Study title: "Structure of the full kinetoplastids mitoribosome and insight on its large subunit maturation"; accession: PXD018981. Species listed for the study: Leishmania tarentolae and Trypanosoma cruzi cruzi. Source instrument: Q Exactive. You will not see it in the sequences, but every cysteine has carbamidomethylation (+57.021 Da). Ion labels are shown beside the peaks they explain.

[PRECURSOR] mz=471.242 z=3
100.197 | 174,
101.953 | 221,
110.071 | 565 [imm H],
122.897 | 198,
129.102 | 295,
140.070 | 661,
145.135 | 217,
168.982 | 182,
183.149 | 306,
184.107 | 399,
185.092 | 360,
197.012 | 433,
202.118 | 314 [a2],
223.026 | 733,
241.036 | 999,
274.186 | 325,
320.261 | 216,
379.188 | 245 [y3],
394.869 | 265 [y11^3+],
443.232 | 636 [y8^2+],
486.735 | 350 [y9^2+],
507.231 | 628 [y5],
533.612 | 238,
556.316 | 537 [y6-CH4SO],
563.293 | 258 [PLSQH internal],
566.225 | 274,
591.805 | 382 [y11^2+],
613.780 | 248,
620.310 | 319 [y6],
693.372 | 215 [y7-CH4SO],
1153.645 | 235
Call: QTPLSQHIGAM[Oxidation]GR - 99%
Calculated mass: 1410.7038 Da
Matched intensity: 41%
Observed mass: 1410.704 Da
Order not fixed by the main ion series: Q1-T2, P3-L4, Q6-H7, G9-A10, M11-R13